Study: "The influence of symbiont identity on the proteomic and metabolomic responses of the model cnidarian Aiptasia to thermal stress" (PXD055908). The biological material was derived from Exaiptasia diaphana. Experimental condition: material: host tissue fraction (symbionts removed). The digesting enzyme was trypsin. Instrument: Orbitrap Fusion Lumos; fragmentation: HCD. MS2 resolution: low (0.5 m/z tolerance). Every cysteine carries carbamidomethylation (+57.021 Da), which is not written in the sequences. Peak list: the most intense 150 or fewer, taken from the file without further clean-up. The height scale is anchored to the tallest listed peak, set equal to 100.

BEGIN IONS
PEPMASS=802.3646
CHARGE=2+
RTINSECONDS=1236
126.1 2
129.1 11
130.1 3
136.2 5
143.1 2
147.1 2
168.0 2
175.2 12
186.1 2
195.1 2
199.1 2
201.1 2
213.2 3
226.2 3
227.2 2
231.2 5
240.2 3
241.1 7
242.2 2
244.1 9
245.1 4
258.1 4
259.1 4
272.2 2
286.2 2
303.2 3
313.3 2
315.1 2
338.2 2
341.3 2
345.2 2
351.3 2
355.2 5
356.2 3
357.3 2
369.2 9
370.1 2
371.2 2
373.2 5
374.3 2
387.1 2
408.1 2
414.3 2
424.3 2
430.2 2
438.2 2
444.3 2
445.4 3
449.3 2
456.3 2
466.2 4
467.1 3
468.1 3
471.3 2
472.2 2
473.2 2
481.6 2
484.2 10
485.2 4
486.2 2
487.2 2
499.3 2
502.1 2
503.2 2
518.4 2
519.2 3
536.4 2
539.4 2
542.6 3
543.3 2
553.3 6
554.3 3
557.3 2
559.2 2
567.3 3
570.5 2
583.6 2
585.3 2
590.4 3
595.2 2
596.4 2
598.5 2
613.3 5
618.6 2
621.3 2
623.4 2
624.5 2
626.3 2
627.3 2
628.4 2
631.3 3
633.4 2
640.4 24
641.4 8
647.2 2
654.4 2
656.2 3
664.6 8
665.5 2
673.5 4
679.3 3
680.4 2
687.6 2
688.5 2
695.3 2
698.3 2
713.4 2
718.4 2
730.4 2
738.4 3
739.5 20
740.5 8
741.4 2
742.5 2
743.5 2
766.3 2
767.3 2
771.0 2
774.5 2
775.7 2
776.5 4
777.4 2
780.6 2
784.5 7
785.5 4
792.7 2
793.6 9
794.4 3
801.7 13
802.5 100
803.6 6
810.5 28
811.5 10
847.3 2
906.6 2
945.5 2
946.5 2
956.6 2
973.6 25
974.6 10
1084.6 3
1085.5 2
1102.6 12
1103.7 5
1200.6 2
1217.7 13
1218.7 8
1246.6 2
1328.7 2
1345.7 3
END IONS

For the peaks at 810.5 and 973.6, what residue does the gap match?
Gap of 163.1 observed, consistent with residue mass 163.1 for tyrosine (Y).

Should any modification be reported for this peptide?
No modification to report.

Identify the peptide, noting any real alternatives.
EEQDEYAVSSYKR (near certain, 99%)

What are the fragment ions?
immonium Y = 136.2; y1 = 175.2; a2 = 231.2; b2-H2O = 241.1; b2 = 259.1; y2-NH3 = 286.2; y2 = 303.2; b3-H2O = 369.2; b3 = 387.1; y3-NH3 = 449.3; y3 = 466.2; b4-H2O = 484.2; b4 = 502.1; y4-NH3 = 536.4; y4 = 553.3; y4 iso1 = 554.3; b5-H2O = 613.3; y5-NH3 = 623.4; b5 = 631.3; y5 = 640.4; y5 iso1 = 641.4; y11++ = 673.5; y6 = 739.5; y6 iso1 = 740.5; a6 = 766.3; precursor-H2O++ = 793.6; b6 = 794.4; y7 = 810.5; y7 iso1 = 811.5; y8-NH3 = 956.6; y8 = 973.6; y8 iso1 = 974.6; y9-H2O = 1084.6; y9 = 1102.6; y9 iso1 = 1103.7; y10-NH3 = 1200.6; y10 = 1217.7; y10 iso1 = 1218.7; y11-NH3 = 1328.7; y11 = 1345.7

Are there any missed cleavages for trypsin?
Missed sites: 1, after K12.

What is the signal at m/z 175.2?
At m/z 175.2 the ion is y1, which denotes the last residue (R), charge 1+.

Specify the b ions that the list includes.
b2, b3, b4, b5 and b6.